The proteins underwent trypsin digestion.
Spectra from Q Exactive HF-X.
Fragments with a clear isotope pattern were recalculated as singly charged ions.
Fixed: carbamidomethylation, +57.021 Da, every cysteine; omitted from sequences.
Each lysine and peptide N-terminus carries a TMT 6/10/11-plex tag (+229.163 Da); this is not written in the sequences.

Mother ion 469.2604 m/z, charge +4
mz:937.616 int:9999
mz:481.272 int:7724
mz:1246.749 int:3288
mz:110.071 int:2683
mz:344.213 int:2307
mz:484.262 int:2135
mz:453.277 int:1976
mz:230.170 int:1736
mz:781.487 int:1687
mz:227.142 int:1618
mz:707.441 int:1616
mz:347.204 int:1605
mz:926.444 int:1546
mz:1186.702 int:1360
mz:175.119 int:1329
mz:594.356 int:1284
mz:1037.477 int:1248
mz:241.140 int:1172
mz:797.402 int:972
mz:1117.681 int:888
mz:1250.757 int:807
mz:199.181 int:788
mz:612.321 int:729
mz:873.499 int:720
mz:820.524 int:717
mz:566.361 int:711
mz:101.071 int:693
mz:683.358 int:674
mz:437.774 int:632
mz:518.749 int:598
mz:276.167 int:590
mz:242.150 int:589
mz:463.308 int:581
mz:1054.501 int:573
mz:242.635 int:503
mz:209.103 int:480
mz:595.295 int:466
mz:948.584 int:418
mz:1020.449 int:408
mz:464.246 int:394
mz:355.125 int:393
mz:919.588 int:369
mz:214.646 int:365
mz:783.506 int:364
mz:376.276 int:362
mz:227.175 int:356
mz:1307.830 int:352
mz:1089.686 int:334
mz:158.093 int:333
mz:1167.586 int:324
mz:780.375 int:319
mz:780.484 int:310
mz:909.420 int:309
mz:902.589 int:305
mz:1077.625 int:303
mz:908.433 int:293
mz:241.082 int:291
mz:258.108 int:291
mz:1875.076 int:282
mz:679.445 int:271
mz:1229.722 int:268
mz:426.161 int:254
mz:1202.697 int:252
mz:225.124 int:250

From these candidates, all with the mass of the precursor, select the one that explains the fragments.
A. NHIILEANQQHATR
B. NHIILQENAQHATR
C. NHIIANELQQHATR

NHIILQENAQHATR, labeled B.

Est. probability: 99%
Assigned peaks:
101.071  immonium Q
110.071  immonium H
158.093  y1-NH3
175.119  y1
199.181  II-CO internal
209.103  HA internal
227.175  II internal
230.170  tag ion
241.140  b2 2+
242.150  LQ internal
242.635  y4 2+
258.108  QE internal
276.167  y2
344.213  b1
347.204  y3
453.277  a2
464.246  b2-NH3
481.272  b2
484.262  y4
518.749  y9-H2O 2+
566.361  a3
594.356  b3
595.295  y5-NH3
612.321  y5
679.445  a4
683.358  y6
707.441  b4
780.375  y7-NH3
797.402  y7
820.524  b5
908.433  y8-H2O
909.420  y8-NH3
926.444  y8
948.584  b6
1037.477  y9-NH3
1054.501  y9
1077.625  b7
1167.586  y10